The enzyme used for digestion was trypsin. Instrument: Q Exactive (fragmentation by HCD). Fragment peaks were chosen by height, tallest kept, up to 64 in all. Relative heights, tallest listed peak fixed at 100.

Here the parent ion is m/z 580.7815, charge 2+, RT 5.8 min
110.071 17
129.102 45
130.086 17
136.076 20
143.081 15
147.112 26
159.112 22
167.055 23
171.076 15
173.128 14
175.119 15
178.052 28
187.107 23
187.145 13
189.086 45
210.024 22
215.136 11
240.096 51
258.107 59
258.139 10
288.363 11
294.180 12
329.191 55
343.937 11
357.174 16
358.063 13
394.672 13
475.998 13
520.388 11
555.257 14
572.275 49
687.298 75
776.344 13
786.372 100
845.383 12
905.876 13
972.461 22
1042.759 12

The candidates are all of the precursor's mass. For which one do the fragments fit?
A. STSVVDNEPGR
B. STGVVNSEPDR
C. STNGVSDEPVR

STSVVDNEPGR, option A. Matched b and y ions stand at 7 for A, 3 for B and 3 for C.

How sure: 99%
Fragment ions:
- y7, 786.37
- y6, 687.30
- b3-H2O, 258.11
- y3, 329.19
- y5, 572.28
- b2, 189.09
- int(SV), 187.11
- int(SV-CO), 159.11
- y9, 972.46
- b4-H2O, 357.17
- b2-H2O, 171.08
- y1, 175.12
- y5-NH3, 555.26